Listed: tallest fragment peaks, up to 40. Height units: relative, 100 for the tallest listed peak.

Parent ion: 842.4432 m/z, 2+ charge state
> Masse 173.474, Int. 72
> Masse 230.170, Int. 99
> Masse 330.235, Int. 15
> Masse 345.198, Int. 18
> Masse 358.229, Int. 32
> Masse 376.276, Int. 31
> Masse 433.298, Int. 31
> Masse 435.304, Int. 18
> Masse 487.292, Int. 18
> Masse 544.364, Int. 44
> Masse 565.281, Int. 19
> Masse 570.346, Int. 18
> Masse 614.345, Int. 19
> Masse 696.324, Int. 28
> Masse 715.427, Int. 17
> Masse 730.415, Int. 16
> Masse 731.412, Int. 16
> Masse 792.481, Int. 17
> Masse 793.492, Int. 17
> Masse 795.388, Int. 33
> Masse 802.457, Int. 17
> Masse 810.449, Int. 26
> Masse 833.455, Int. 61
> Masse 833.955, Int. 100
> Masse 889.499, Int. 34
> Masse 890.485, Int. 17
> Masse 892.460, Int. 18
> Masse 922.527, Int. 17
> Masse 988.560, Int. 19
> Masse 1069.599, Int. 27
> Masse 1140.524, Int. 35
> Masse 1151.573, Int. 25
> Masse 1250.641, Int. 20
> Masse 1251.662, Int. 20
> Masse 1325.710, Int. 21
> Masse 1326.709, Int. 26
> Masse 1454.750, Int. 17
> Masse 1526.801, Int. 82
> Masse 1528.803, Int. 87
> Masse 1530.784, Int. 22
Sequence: (tmt)-DGYMVSSGNPAK(tmt) (confidence 99%)
PTMs: a TMT 6/10/11-plex tag on the N-terminus and a TMT 6/10/11-plex tag on K12; Molecular formula: C67[13C]8H120N16[15N]2O23S; Mass error: +0.9 ppm; Matched intensity: 31%; Backbone bonds with an ion: 8 of 11; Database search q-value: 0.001; Protein: 40S ribosomal protein S3 (CHLRE_02g102250v5, A0A2K3E2C7); Position in protein: 111-122; Taxon: Chlamydomonas reinhardtii; Precursor neutral mass: 1682.872 Da; Stretches of unproven order: G2-Y3, G8-N9, P10-A11
Ion assignments: 230.17 cleaved tag, 544.36 y3, 1140.52 b9, 889.50 y7, 795.39 b5, 376.28 y1, 696.32 b4, 565.28 b3, 988.56 y8, 345.20 b1, 715.43 y5, 802.46 y6

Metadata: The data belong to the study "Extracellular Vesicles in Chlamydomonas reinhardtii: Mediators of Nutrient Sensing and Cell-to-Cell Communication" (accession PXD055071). Sample origin: Chlamydomonas reinhardtii. Sample details: material: extracellular vesicles from culture medium. Proteolytic enzyme: trypsin. Acquisition details: instrument Orbitrap Fusion, fragmentation HCD.